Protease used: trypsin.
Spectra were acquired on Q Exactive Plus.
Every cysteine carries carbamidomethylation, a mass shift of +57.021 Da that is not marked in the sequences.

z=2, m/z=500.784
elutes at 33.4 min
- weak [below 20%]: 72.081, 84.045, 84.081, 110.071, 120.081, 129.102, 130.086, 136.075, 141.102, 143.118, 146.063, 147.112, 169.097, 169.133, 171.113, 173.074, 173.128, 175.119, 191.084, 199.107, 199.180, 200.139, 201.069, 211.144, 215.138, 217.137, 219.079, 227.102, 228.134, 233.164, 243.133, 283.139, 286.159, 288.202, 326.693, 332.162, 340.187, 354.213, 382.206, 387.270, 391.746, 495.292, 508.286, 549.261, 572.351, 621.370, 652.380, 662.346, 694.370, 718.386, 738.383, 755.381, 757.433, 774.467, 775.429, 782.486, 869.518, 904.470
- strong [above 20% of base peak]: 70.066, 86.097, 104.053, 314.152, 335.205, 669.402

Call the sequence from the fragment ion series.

Given a precursor m/z of 500.784 and a charge of 2+, the neutral mass equals 999.553 Da.

The y ions, taken from the C-terminus, build up from water plus a proton (19.018):
y1 175.119: +156.101 = R
y2 288.202: +113.083 = L/I
y3 387.270: +99.068 = V
y5 572.351: +185.081 = a gap, perhaps A + N, or G + Q
y6 669.402: +97.051 = P
y7 782.486: +113.084 = L/I
y8 869.518: +87.032 = S
MH+ - last y ion: 131.04 = M

b ions, from the N-terminus, starting at a proton (1.007):
b2 219.079: +218.072 = a gap, perhaps A + M(+15.99), or M + S
b3 332.162: +113.083 = L/I

Result: MSLP<gap 185.081>VLR, incomplete where a mass is shown. I and L are not distinguished.

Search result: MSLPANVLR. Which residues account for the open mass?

185.081 = AN (calculated 185.080)
Calculated mass 999.554 Da; observed 999.553 Da.

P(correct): 99%
Labelled peaks: 175.119 [y1], 288.202 [y2], 387.270 [y3], 572.351 [y5], 669.402 [y6], 335.205 [y6++], 782.486 [y7], 391.746 [y7++], 869.518 [y8], 219.079 [b2], 332.162 [b3], 652.380 [y6-NH3], 326.693 [y6-NH3++], 201.069 [b2-H2O], 314.152 [b3-H2O], 191.084 [a2], 141.102 [internal PA-CO], 169.097 [internal PA], 211.144 [internal LP], 283.139 [internal PAN], 382.206 [internal PANV], 495.292 [internal PANVL], 70.066 [P immonium], 72.081 [V immonium], 86.097 [L/I immonium], 104.053 [M immonium]